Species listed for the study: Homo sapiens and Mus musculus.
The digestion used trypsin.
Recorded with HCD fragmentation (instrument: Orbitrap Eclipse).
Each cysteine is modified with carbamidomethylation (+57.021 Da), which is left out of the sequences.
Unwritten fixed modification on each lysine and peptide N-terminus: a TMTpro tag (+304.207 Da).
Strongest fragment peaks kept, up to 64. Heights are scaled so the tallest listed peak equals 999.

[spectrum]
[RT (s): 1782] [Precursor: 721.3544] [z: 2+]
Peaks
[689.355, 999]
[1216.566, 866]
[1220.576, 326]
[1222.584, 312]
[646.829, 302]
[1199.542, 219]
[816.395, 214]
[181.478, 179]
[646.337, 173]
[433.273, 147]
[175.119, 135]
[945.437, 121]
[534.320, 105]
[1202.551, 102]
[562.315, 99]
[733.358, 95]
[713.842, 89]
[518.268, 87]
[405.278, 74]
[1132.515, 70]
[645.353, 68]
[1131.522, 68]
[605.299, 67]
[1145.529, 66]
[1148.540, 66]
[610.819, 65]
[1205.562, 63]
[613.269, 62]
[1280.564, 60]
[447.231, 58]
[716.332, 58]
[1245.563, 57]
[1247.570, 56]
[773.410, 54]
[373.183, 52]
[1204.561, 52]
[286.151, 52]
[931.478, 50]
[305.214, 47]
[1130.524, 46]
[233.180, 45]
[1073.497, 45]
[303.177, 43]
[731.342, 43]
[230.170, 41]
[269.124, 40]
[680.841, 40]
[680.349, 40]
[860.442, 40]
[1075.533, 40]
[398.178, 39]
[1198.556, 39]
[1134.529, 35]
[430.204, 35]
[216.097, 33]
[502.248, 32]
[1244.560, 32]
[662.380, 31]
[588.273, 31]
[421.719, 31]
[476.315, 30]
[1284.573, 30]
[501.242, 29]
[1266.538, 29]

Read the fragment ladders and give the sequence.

From precursor m/z 721.3544 and charge 2+, the neutral mass comes to 1440.694 Da.

y ions read from the C-terminal end; the starting point is water plus a proton (19.018):
y1 175.119: +156.101 = R
y2 303.177: +128.058 = Q
y4 447.231: +144.054 = tentatively G + S, order unknown
y5 518.268: +71.037 = A
y6 605.299: +87.031 = S
y7 733.358: +128.059 = Q
The gap from the last y ion to the whole peptide (MH+) is 708.34, which corresponds to an unresolved gap

Here is the b series, read from the N-terminus and starting from a proton (1.007):
b1 433.273: +432.266 = Q with the terminal +304.21
b2 562.315: +129.042 = E

Across the two ladders, b 562.315 to the complement of y 733.358: 147.04 = M(+15.99)

Putting the steps together: QEM[Oxidation]QSA<144.054>QR. This is not a full sequence.

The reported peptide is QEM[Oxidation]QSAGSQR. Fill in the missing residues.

144.054 = GS (calculated 144.053)
Peptide mass: 1440.695 Da (calculated).

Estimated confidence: 0.99
Ion assignments:
- 689.36: prec-CH4SO++
- 816.40: y8-CH4SO+
- 433.27: b1+
- 175.12: y1+
- 945.44: y9-CH4SO+
- 534.32: a2+
- 562.32: b2+
- 733.36: y7+
- 518.27: y5+
- 405.28: a1+
- 645.35: b3-CH4SO+
- 605.30: y6+
- 447.23: y4+
- 716.33: y7-NH3+
- 773.41: b4-CH4SO+
- 373.18: y3-NH3+
- 286.15: y2-NH3+
- 931.48: b6-CH4SO+
- 305.21: intact tag
- 303.18: y2+
- 860.44: b5-CH4SO+
- 1075.53: b8-CH4SO+
- 430.20: y4-NH3+
- 588.27: y6-NH3+
- 501.24: y5-NH3+